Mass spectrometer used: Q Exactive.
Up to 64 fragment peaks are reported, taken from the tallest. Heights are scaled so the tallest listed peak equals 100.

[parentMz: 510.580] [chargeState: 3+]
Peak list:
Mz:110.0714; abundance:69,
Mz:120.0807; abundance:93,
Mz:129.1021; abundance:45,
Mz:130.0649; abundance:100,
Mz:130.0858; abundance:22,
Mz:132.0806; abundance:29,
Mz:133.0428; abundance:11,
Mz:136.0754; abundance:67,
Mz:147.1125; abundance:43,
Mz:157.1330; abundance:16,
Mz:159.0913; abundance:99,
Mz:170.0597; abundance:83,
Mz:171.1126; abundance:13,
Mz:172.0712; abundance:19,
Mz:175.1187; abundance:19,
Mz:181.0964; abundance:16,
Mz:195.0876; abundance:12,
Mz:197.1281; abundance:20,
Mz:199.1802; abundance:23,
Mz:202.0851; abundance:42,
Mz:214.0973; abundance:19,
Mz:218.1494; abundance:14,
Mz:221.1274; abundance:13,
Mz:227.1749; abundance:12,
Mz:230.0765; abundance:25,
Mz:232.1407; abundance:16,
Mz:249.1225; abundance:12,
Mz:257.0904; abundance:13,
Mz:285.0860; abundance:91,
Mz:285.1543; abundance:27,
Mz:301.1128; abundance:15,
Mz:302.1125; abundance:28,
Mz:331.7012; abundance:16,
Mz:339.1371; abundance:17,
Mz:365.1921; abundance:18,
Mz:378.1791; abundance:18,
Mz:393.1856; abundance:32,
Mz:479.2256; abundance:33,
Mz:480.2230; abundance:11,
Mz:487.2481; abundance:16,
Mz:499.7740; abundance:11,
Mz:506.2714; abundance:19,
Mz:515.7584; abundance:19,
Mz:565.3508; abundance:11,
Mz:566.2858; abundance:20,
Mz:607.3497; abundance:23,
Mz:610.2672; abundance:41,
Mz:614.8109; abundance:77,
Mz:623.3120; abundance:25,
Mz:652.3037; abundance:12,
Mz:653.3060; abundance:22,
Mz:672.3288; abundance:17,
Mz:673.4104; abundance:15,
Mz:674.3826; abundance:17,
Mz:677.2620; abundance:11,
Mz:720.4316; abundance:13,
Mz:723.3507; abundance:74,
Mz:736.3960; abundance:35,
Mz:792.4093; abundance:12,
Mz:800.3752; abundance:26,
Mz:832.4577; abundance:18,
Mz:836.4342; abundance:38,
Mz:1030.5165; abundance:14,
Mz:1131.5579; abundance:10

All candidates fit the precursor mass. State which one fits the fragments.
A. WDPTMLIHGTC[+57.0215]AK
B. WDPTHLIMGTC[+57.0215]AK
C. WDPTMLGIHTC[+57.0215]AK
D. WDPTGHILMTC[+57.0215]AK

Choose D, WDPTGHILMTC[+57.0215]AK. Matched fragment ions of the b and y series: 11 for A, 11 for B, 12 for C and 15 for D.

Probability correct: 0.99
Fragment ions: Imm-H 110.0714, y1-H2O 129.1021, y1-NH3 130.0858, Imm-C(cam) 133.0428, y1 147.1125, Imm-W 159.0913, y2 218.1494, b2 302.1125, y3 378.1791, int(PTGH) 393.1856, y4 479.2256, y4 M+1 480.2230, y8++ 487.2481, int(PTGHI) 506.2714, y9++ 515.7584, y10++ 566.2858, y5 610.2672, y11++ 614.8109, y12++ 672.3288, y6 723.3507, y7 836.4342, y9 1030.5165, y10 1131.5579